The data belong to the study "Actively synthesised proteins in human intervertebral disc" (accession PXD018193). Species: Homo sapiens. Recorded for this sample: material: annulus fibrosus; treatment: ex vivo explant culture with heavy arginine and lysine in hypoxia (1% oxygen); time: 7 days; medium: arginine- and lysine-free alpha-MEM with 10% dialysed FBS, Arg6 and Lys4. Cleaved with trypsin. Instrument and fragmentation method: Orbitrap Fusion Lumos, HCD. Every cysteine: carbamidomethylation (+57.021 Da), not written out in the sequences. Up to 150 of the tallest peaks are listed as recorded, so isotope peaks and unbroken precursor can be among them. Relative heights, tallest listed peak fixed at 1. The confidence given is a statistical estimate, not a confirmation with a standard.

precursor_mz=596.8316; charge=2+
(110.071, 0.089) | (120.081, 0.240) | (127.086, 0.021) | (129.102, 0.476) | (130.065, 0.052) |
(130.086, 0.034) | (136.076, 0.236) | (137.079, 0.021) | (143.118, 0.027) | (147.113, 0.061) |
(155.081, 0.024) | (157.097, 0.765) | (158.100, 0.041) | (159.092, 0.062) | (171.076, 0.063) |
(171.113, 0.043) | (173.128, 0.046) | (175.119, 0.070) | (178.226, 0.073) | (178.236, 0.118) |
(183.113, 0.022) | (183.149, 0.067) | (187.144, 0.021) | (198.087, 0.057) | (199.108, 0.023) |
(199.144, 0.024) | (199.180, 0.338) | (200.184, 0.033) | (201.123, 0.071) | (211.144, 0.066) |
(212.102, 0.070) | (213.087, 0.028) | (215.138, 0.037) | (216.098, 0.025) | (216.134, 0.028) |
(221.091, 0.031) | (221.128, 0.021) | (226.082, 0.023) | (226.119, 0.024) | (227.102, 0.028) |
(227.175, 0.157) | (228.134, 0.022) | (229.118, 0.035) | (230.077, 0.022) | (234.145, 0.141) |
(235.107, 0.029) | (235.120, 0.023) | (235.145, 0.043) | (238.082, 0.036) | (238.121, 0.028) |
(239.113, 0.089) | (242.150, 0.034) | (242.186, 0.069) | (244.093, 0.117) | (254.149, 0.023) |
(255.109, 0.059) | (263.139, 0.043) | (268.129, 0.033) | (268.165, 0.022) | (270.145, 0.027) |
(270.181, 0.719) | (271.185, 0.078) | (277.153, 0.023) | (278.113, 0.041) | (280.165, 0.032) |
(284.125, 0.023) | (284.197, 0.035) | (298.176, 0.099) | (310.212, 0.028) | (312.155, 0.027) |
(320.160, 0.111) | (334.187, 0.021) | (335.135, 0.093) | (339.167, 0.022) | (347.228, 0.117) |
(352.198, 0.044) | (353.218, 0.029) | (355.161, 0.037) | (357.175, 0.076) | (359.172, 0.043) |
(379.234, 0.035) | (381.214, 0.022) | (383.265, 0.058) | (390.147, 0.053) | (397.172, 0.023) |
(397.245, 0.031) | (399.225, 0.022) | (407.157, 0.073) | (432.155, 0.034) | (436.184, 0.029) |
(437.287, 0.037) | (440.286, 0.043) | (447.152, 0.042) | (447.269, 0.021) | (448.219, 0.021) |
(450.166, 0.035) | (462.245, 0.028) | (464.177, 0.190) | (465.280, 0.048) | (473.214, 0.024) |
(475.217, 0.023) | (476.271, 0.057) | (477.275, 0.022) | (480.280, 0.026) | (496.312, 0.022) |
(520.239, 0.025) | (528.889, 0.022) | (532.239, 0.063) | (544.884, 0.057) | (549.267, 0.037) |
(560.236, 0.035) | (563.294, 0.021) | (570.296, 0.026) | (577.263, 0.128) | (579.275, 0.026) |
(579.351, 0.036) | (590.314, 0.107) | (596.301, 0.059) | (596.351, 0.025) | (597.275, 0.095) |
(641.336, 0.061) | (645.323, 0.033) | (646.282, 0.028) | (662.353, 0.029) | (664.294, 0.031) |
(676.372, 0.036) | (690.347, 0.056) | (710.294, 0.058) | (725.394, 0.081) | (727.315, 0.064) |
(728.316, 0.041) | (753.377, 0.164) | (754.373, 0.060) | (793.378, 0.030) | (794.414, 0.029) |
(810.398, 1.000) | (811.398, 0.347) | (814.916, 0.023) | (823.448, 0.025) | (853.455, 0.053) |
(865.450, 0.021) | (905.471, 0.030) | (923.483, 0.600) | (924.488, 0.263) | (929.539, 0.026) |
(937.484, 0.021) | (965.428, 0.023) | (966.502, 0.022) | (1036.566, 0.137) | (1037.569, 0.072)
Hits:
#1 [+43.0058]-LLLGYNEISK: 0.85
Mods: carbamylation on the N-terminus; Chemical formula: C54H89N13O17; Matched intensity: 63%; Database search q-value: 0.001; From protein: Osteomodulin (OMD, Q99983); Position in protein: 167-176; Organism: Homo sapiens; Order not fixed by the main ion series: none
Interpreted peaks:
a1 129.102
y1-NH3 130.086
Imm-Y 136.076
Imm-Y isotope 137.079
internal LG-CO 143.118
y1 147.113
b1 157.097
b1 isotope 158.100
internal LG 171.113
internal IS-CO 173.128
internal IS-H2O 183.113
internal LL-CO 199.180
internal LL-CO isotope 200.184
internal IS 201.123
internal NE-CO 216.098
y2-H2O 216.134
internal GY 221.091
internal NE-H2O 226.082
internal LL 227.175
y2 234.145
a2 242.186
internal NE 244.093
b2 270.181
b2 isotope 271.185
internal YN 278.113
internal LLG 284.197
internal GYN 335.135
internal NEI-H2O 339.167
y3 347.228
internal NEI 357.175
b3 383.265
internal YNE 407.157
b4 440.286
internal LGYN 448.219
y8++ 462.245
internal GYNE 464.177
y4 476.271
y4 isotope 477.275
internal YNEI 520.239
y5 590.314
y6 753.377
y6 isotope 754.373
y7-NH3 793.378
y7 810.398
y7 isotope 811.398
y8-H2O 905.471
y8 923.483
y8 isotope 924.488
y9 1036.566
y9 isotope 1037.569